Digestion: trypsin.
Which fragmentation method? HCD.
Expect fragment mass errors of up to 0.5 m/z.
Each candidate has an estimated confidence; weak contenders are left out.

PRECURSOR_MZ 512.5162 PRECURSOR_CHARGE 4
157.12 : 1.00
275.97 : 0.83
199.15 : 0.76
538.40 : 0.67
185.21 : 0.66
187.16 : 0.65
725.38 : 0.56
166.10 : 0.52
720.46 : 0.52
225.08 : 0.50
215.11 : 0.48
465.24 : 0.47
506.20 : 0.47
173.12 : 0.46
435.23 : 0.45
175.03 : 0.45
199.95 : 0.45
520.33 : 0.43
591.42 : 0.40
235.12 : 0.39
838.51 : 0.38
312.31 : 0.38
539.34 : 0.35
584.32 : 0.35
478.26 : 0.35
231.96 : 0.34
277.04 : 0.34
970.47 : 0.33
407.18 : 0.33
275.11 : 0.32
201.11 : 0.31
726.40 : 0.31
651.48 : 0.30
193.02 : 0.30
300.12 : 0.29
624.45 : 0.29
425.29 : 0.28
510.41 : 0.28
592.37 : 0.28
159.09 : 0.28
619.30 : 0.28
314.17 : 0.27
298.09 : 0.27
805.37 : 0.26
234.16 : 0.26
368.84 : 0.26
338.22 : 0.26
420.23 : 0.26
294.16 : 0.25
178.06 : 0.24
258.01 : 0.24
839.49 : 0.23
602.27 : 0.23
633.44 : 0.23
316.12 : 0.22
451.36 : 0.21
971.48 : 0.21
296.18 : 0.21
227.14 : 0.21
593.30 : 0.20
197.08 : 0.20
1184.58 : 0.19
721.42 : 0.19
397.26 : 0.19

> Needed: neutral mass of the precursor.
Evaluating 4 × (m/z − 1.00728) gives 2046.036 Da.

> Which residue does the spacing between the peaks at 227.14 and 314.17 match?
Observed difference: 87.03. Matching residue: serine (S). Residue mass: 87.03.

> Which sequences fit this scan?
LLSHSLLVTLAC[+57.0215]HHPSDF
Assignment confidence: 0.99

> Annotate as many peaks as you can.
166.10: y1
199.15: a2
227.14: b2
296.18: b3-H2O
314.17: b3
451.36: b4
465.24: y4
510.41: a5
520.33: b5-H2O
538.40: b5
602.27: y5
633.44: b6-H2O or y11-H2O++
651.48: b6
970.47: y8
971.48: y8 13C
1184.58: y10

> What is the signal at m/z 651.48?
That's b6 at m/z 651.48, in other words the first 6 residues (LLSHSL), charge 1+.

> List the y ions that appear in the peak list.
y1, y4, y5, y8 and y10.

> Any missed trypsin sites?
None.